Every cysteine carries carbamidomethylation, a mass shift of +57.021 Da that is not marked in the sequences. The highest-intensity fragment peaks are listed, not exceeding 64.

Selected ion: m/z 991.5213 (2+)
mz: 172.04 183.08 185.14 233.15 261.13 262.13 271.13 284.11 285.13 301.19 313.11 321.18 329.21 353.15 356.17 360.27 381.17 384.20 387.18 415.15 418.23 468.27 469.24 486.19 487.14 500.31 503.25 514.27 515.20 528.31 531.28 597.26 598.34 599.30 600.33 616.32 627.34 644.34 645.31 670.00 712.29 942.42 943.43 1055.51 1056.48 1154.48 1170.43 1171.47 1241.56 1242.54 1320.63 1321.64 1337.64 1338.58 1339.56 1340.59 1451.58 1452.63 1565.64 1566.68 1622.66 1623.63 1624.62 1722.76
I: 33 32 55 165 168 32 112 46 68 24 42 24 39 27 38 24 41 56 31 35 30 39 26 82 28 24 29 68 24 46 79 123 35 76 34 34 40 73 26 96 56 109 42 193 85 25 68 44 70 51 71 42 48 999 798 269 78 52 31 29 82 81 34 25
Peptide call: LFVGNLPADITEDEFK[Label:13C(6)15N(2)]R[Label:13C(6)15N(4)] (99%)
Formula: C77[13C]12H138N16[15N]6O28; Monoisotopic mass: 1981.0276 Da; Matched intensity: 75%; Protein's organism: Homo sapiens; Stretches of unproven order: L1-F2, T11-E12
Interpreted peaks: y1 185.14; y2 321.18; y3 468.27; y4 597.26; y5 712.29; y7 942.42; y8 1055.51; y8^2 528.31; y9 1170.43; y10 1241.56; y11 1338.58; y11^2 670.00; y12 1451.58; y13 1565.64; y14 1622.66; b2 261.13; b3 360.27; b5 531.28; b6 644.34; y11-H2O 1320.63; b5-NH3 514.27; b6-NH3 627.34; a2 233.15; a5 503.25; a6 616.32; b5-NH3 13C 515.20; y4 13C 598.34; b6 13C 645.31; y7 13C 943.43; y8 13C 1056.48; y9 13C 1171.47; y10 13C 1242.54; y11 13C 1339.56; y12 13C 1452.63; y13 13C 1566.68; y14 13C 1623.63

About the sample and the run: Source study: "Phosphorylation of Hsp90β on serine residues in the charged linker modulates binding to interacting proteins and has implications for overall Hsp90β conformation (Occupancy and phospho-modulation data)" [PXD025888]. Source species: Homo sapiens. Acquired on Orbitrap Fusion. Low-resolution MS/MS; allow 0.5 m/z on fragment masses.